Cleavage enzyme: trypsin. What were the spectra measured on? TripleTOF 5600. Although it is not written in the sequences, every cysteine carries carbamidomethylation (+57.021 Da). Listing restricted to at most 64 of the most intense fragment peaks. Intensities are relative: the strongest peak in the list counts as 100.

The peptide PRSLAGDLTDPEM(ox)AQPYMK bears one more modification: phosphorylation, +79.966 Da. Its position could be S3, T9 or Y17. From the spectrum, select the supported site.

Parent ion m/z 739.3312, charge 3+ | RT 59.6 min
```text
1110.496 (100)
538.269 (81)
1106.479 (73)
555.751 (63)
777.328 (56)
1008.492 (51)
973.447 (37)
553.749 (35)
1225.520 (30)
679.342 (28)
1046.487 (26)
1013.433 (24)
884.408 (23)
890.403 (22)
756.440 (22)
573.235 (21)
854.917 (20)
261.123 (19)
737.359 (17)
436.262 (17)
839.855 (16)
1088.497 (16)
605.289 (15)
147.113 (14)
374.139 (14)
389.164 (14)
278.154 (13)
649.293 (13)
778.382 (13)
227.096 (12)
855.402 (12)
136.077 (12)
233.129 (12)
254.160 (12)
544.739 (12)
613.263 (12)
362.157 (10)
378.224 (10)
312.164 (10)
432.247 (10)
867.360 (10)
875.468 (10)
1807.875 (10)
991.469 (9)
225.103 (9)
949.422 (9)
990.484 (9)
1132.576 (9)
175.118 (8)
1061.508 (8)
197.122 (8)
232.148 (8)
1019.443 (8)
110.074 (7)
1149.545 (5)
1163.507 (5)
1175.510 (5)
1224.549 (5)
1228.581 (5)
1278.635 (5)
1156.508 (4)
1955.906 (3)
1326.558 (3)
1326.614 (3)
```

There is a fit between b5 at 605.289, b7 at 777.328 and b8 at 890.403 and S3, and none between b5 at 605.289, b7 at 777.328 and b8 at 890.403 and T9. The ion evidence from y4 at 538.269, b10 at 1106.479 and y9 at 1110.496 matches a modified S3 and not a modification on Y17. The peptide is PRS(ph)LAGDLTDPEM(ox)AQPYMK; the site is S3.

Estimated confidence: secure, 99%
Annotation: 136.077: Imm-Y, 147.113: y1, 254.160: b2, 261.123: y2-NH3, 278.154: y2, 374.139: internal PEM(ox), 389.164: b7(2+), 436.262: b4-H3PO4, 538.269: y4, 544.739: b10-H2O(2+), 553.749: b10(2+), 555.751: y9(2+), 573.235: internal PEM(ox)AQ, 605.289: b5, 613.263: y10(2+), 649.293: y5-NH3, 679.342: b7-H3PO4, 737.359: y6, 777.328: b7, 839.855: b15(2+), 867.360: y7-NH3, 884.408: y7, 890.403: b8, 973.447: b9-H2O, 991.469: b9, 1008.492: b10-H3PO4, 1013.433: y8, 1088.497: b10-H2O, 1106.479: b10, 1110.496: y9, 1225.520: y10, 1326.558: y11